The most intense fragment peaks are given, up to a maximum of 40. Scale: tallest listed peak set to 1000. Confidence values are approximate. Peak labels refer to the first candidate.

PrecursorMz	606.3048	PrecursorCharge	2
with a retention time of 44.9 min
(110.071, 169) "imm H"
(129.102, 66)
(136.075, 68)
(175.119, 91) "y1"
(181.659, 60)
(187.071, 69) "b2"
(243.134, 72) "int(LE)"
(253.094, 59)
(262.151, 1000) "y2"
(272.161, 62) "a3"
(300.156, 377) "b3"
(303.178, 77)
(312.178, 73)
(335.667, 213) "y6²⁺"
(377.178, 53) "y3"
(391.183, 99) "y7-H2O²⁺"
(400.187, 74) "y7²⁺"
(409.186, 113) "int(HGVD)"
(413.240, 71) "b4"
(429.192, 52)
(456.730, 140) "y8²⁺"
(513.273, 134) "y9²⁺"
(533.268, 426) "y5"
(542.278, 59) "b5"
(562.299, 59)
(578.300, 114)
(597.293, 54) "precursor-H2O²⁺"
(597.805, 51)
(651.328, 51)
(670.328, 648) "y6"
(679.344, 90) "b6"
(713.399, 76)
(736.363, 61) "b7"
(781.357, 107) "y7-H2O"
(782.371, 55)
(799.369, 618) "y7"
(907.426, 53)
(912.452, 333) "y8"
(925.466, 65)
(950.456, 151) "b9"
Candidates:
1. ADILEHGVDSR - high
Mods: none
Calculated mass: 1210.5942 Da
Precursor mass error: +0.7 ppm
Cleavages seen: 9 of 10
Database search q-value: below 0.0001
Protein match: Trehalase (Rv2402, P71741)
Protein's organism: Mycobacterium tuberculosis

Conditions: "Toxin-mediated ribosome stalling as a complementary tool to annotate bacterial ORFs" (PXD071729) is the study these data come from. The sample was taken from Mycobacterium tuberculosis H37Rv. Peptides were produced with trypsin as the protease. The spectra were recorded on Orbitrap Eclipse.